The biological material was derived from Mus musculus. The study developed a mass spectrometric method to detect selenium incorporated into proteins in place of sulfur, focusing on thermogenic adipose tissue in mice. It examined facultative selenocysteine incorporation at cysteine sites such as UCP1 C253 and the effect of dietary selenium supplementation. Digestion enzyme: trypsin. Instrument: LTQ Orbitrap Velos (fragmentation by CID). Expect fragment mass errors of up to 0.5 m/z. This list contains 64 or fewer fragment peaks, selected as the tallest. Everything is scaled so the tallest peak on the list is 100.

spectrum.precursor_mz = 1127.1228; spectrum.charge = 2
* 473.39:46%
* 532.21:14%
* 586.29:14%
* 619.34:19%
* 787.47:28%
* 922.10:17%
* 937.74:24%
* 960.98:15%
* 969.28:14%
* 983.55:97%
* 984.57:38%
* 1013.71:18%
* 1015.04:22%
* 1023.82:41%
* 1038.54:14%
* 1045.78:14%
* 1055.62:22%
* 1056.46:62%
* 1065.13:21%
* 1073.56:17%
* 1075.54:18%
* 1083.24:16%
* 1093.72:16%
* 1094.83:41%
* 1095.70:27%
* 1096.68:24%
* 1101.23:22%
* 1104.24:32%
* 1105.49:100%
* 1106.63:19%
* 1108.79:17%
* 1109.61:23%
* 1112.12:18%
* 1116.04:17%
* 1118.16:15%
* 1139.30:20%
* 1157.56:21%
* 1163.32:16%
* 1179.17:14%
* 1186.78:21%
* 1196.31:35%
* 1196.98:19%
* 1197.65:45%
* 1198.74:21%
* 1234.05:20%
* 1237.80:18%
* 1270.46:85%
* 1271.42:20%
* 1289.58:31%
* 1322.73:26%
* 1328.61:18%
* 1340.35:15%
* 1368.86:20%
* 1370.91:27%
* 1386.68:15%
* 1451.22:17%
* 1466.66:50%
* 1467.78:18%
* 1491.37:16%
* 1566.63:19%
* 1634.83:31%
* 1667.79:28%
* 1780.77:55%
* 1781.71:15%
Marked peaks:
y2: 473.39
y3: 586.29
y6: 983.55
y8: 1197.65
y11: 1466.66
y13: 1634.83
y17^2: 969.28
b4: 532.21
b5: 619.34
b7: 787.47
b10: 1056.46
b11: 1157.56
b12: 1270.46
b15: 1667.79
b16: 1780.77
b10-H2O: 1038.54
parent-H2O^2: 1118.16
y6+i: 984.57
y8+i: 1198.74
b12+i: 1271.42
y11+i: 1467.78
b16+i: 1781.71
Suggested sequence: (tmt)-SGSASPAPGDTLPWNLPK(tmt)
Probability: 0.99
Mass error: +4.6 ppm
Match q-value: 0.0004
Residues whose order the peaks leave open: G2-A4, P6-A7, P8-D10, P13-N15, P17-K18